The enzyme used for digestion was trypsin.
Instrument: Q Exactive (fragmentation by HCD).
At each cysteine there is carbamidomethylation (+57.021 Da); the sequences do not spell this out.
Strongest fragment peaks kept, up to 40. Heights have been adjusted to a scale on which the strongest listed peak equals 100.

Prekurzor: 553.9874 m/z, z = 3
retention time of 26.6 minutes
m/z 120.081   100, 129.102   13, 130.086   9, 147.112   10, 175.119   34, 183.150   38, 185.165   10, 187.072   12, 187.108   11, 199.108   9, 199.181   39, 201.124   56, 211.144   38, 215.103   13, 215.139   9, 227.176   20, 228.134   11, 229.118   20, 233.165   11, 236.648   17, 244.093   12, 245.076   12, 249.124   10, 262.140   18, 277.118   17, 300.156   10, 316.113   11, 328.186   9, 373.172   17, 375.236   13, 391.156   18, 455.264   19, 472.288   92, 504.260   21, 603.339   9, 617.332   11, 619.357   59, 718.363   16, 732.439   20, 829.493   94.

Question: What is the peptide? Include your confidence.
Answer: ILFENLTPLFPTVR
Posterior probability: 99%

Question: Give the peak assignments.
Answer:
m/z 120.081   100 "immonium F", 129.102   13 "?", 130.086   9 "?", 147.112   10 "?", 175.119   34 "y1", 183.150   38 "int(PL-CO)", 185.165   10 "?", 187.072   12 "?", 187.108   11 "?", 199.108   9 "int(TP)", 199.181   39 "a2", 201.124   56 "int(TV)", 211.144   38 "int(PL)", 215.103   13 "?", 215.139   9 "int(LT)", 227.176   20 "b2", 228.134   11 "y4-NH3++", 229.118   20 "?", 233.165   11 "?", 236.648   17 "y4++", 244.093   12 "int(EN)", 245.076   12 "?", 249.124   10 "int(FE-CO)", 262.140   18 "?", 277.118   17 "int(FE)", 300.156   10 "?", 316.113   11 "?", 328.186   9 "?", 373.172   17 "?", 375.236   13 "y3", 391.156   18 "?", 455.264   19 "y4-NH3", 472.288   92 "y4", 504.260   21 "?", 603.339   9 "?", 617.332   11 "b5", 619.357   59 "y5", 718.363   16 "?", 732.439   20 "y6", 829.493   94 "y7".

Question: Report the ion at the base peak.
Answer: What appears at m/z 120.081 is immonium F, namely the immonium ion of phenylalanine.

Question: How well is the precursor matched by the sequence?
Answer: theoretical_mz=553.9871; error=+0.5 ppm.

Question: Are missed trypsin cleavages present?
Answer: There are none.